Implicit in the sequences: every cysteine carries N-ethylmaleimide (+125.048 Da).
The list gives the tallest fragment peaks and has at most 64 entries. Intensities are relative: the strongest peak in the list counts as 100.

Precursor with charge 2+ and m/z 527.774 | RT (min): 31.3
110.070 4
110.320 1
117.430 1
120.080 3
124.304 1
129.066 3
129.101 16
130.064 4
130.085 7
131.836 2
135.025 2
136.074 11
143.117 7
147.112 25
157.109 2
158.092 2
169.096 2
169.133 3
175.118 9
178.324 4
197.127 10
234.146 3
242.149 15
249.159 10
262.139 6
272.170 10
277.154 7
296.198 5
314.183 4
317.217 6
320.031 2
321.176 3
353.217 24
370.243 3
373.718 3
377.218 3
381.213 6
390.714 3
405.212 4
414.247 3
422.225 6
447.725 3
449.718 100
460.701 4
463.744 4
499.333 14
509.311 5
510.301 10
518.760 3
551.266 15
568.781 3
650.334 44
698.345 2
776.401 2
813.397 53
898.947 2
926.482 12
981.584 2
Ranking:
1) GALYVETSSK	0.99
Modifications: none
Intensity explained: 42%
Cleavages seen: 8 of 9
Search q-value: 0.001
Precursor neutral mass: 1053.533 Da
Peak assignments: b2 (129.066), y1-H2O (129.101), y1-NH3 (130.085), imm Y (136.074), y1 (147.112), y2 (234.146), b3 (242.149), y3 (321.176), a4 (377.218), b4 (405.212), y4 (422.225), y8 2+ (463.744), y5 (551.266), y6 (650.334), y7 (813.397), y8 (926.482)

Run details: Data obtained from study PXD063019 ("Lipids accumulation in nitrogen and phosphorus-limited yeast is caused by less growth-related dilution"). The study's record names Yarrowia lipolytica and Rhodotorula toruloides. The sample was digested using trypsin. Fragmentation | HCD.